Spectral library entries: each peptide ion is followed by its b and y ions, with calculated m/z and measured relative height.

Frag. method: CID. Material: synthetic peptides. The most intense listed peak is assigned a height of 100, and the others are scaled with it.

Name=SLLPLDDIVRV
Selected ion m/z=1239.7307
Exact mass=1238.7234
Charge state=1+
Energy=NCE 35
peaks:
• 601.3668 — 100 <y5+>
• 486.3398 — 50 <y4+>
• 1122.6517 — 33 <b10+>
• 926.5306 — 22 <y8+>
• 1039.6146 — 8 <y9+>
• 716.3937 — 5 <y6+>
• 867.4822 — 4 <b8+>
• 1152.6987 — 3 <y10+>
• 639.3712 — 2 <b6+>
• 754.3981 — 2 <b7+>
• 966.5506 — 2 <b9+>
• 373.2558 — 1 <y3+>
• 411.2602 — 1 <b4+>

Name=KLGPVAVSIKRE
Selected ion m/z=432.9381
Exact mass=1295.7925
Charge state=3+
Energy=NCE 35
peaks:
• 584.8561 — 100 <y11++>
• 528.3140 — 78 <y10++>
• 632.3726 — 19 <y5+>
• 499.8033 — 14 <y9++>
• 566.3661 — 14 <b6+>
• 316.6899 — 10 <y5++>
• 366.2242 — 6 <y6++>
• 545.3406 — 6 <y4+>
• 575.3770 — 6 <b11++>
• 731.4410 — 5 <y6+>
• 148.0604 — 4 <y1+>
• 304.1616 — 4 <y2+>
• 376.7369 — 4 <b8++>
• 497.3264 — 4 <b10++>
• 802.4781 — 4 <y7+>
• 242.1863 — 3 <b2+>
• 401.7427 — 3 <y7++>
• 665.4344 — 3 <b7+>
• 273.1739 — 2 <y4++>
• 495.3289 — 2 <b5+>
• 396.2605 — 1 <b4+>
• 752.4665 — 1 <b8+>

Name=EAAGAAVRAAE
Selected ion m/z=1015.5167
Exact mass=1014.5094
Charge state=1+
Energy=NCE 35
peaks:
• 886.4741 — 100 <y10+>
• 868.4636 — 31 <b10+>
• 726.3893 — 21 <b8+>
• 797.4265 — 9 <b9+>
• 815.4370 — 8 <y9+>
• 744.3999 — 5 <y8+>
• 446.2358 — 3 <y4+>
• 471.2198 — 3 <b6+>
• 545.3042 — 3 <y5+>
• 616.3413 — 3 <y6+>
• 570.2882 — 2 <b7+>
• 687.3784 — 2 <y7+>
• 400.1827 — 1 <b5+>

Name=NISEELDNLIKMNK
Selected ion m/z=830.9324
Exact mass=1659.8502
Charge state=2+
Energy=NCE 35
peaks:
• 717.3689 — 100 <y12++>
• 801.3625 — 61 <b7+>
• 860.5023 — 54 <y7+>
• 520.2912 — 38 <y4+>
• 975.5292 — 32 <y8+>
• 1028.4895 — 29 <b9+>
• 392.1962 — 25 <y3+>
• 633.3752 — 24 <y5+>
• 1088.6133 — 24 <y9+>
• 1433.7305 — 24 <y12+>
• 757.8796 — 22 <b13++>
• 1141.5735 — 22 <b10+>
• 1217.6559 — 20 <y10+>
• 746.4593 — 17 <y6+>
• 686.3356 — 16 <b6+>
• 700.8582 — 14 <b12++>
• 773.9109 — 14 <y13++>
• 1400.7090 — 14 <b12+>
• 573.2515 — 11 <b5+>
• 609.3315 — 11 <y10++>
• 1514.7520 — 11 <b13+>
• 1346.6985 — 9 <y11+>
• 915.4054 — 8 <b8+>
• 444.2089 — 7 <b4+>
• 635.3379 — 7 <b11++>
• 261.1557 — 5 <y2+>
• 544.8102 — 5 <y9++>
• 1269.6685 — 4 <b11+>
• 315.1663 — 3 <b3+>
• 488.2682 — 3 <y8++>
• 430.7548 — 1 <y7++>

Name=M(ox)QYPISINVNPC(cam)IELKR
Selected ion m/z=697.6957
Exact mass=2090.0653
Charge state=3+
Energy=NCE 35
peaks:
• 826.9612 — 100 <y14++>
• 908.4929 — 46 <y15++>
• 439.1646 — 21 <b3+>
• 721.8928 — 9 <y12++>
• 276.1013 — 8 <b2+>
• 915.5081 — 6 <y7+>
• 515.2791 — 4 <y8++>
• 621.8348 — 4 <y10++>
• 678.3768 — 4 <y11++>
• 458.2577 — 3 <y7++>
• 564.8134 — 2 <y9++>
• 778.4349 — 2 <y13++>
• 818.4553 — 2 <y6+>
• 963.4604 — 2 <b8+>
• 972.5222 — 2 <y16++>
• 1029.5510 — 2 <y8+>
• 329.7159 — 1 <y5++>
• 416.2980 — 1 <y3+>
• 649.3014 — 1 <b5+>
• 849.4175 — 1 <b7+>

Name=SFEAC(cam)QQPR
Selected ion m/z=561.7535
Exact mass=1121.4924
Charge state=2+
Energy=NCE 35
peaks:
• 272.1717 — 100 <y2+>
• 759.3566 — 83 <y6+>
• 851.3352 — 76 <b7+>
• 688.3195 — 66 <y5+>
• 888.3992 — 61 <y7+>
• 400.2303 — 49 <y3+>
• 444.7032 — 49 <y7++>
• 528.2889 — 44 <y4+>
• 723.2767 — 37 <b6+>
• 435.1874 — 34 <b4+>
• 235.1077 — 32 <b2+>
• 364.1503 — 27 <b3+>
• 518.2375 — 20 <y8++>
• 175.1190 — 15 <y1+>
• 595.2181 — 12 <b5+>
• 948.3880 — 7 <b8+>
• 344.6634 — 5 <y5++>
• 380.1819 — 5 <y6++>

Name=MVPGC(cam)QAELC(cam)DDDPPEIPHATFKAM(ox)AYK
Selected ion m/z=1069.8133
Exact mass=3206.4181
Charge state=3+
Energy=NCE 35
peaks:
• 858.9425 — 100 <y15++>
• 1261.5010 — 26 <b11+>
• 1489.1619 — 19 <y26++>
• 1491.5549 — 9 <b13+>
• 640.8264 — 6 <y11++>
• 916.4560 — 4 <y16++>
• 973.9695 — 4 <y17++>
• 986.4434 — 4 <b9+>
• 1031.4829 — 4 <y18++>
• 1111.4983 — 2 <y19++>
• 1146.4740 — 2 <b10+>
• 1167.4954 — 2 <b21++>
• 1280.6456 — 2 <y11+>
• 1376.5280 — 2 <b12+>
• 1440.6355 — 2 <y25++>

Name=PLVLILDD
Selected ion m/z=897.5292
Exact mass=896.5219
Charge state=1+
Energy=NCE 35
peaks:
• 764.4916 — 100 <b7+>
• 536.3807 — 96 <b5+>
• 649.4647 — 92 <b6+>
• 423.2966 — 48 <b4+>
• 310.2125 — 20 <b3+>
• 588.3239 — 10 <y5+>
• 687.3923 — 4 <y6+>
• 362.1558 — 3 <y3+>
• 475.2399 — 2 <y4+>
• 800.4764 — 1 <y7+>

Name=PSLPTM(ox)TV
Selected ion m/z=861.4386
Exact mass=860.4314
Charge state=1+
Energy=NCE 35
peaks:
• 564.2698 — 100 <y5+>
• 677.3538 — 26 <y6+>
• 643.3120 — 7 <b6+>
• 744.3597 — 6 <b7+>
• 366.1693 — 3 <y3+>
• 467.2170 — 2 <y4+>
• 496.2766 — 2 <b5+>
• 395.2289 — 1 <b4+>

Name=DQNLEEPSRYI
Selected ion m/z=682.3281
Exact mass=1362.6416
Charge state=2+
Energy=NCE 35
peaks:
• 635.3511 — 100 <y5+>
• 893.4363 — 57 <y7+>
• 764.3937 — 48 <y6+>
• 729.3050 — 35 <b6+>
• 616.7808 — 33 <b10++>
• 1069.4908 — 27 <b9+>
• 471.2198 — 24 <b4+>
• 600.2624 — 23 <b5+>
• 358.1357 — 14 <b3+>
• 1120.5634 — 14 <y9+>
• 295.1652 — 12 <y2+>
• 244.0928 — 10 <b2+>
• 535.2491 — 8 <b9++>
• 1006.5204 — 8 <y8+>
• 451.2664 — 6 <y3+>
• 538.2984 — 4 <y4+>
• 624.8146 — 4 <y10++>
• 560.7853 — 3 <y9++>
• 913.3898 — 3 <b8+>
• 1232.5542 — 3 <b10+>
• 826.3577 — 1 <b7+>